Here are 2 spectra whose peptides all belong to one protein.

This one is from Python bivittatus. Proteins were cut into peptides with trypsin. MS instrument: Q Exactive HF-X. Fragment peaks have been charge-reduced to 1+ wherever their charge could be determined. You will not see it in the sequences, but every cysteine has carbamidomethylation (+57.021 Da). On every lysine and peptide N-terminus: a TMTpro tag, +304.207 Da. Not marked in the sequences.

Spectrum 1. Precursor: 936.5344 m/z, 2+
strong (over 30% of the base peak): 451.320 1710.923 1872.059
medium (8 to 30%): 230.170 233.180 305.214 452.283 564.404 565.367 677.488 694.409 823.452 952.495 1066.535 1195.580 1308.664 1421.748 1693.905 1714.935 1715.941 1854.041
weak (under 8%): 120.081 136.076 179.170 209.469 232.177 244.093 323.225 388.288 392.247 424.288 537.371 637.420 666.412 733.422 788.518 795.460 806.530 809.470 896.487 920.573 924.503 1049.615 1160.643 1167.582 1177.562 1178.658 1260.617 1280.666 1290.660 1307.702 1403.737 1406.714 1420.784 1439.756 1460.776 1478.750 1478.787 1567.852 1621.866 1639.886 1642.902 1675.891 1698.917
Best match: FLEEENELLK (confident)
Identified fragments: 120.081 is imm. F, 244.093 is int EN, 305.214 is tag ion, 424.288 is a1, 451.320 is y1, 452.283 is b1, 537.371 is a2, 564.404 is y2, 565.367 is b2, 666.412 is a3, 677.488 is y3, 694.409 is b3, 788.518 is y4-H2O, 795.460 is a4, 806.530 is y4, 823.452 is b4, 920.573 is y5, 924.503 is a5, 952.495 is b5, 1049.615 is y6, 1066.535 is b6, 1160.643 is y7-H2O, 1167.582 is a7, 1177.562 is b7-H2O, 1178.658 is y7, 1195.580 is b7, 1280.666 is a8, 1290.660 is b8-H2O, 1307.702 is y8, 1308.664 is b8, 1403.737 is b9-H2O, 1420.784 is y9, 1421.748 is b9, 1872.059 is p

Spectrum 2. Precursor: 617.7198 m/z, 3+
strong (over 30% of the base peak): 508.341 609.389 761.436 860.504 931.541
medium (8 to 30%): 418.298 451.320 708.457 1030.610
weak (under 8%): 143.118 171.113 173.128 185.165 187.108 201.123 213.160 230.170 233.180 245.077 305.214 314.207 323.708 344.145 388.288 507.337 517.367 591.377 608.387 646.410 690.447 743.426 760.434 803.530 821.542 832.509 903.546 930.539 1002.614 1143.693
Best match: IVEDVAVLVTGK (confident)
Identified fragments: 143.118 is int VA-CO, 171.113 is int VA, 173.128 is int VT-CO, 185.165 is int VL-CO, 201.123 is int VT, 213.160 is int VL, 245.077 is int ED, 305.214 is tag ion, 314.207 is int LVT, 344.145 is int VED, 418.298 is b1, 451.320 is y1, 508.341 is y2, 517.367 is b2, 591.377 is y3-H2O, 609.389 is y3, 646.410 is b3, 690.447 is y4-H2O, 708.457 is y4, 743.426 is b4-H2O, 761.436 is b4, 803.530 is y5-H2O, 821.542 is y5, 832.509 is a5, 860.504 is b5, 903.546 is a6, 931.541 is b6, 1002.614 is a7, 1030.610 is b7, 1143.693 is b8

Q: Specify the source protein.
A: Nestin (NES, A0A9F2R6X5).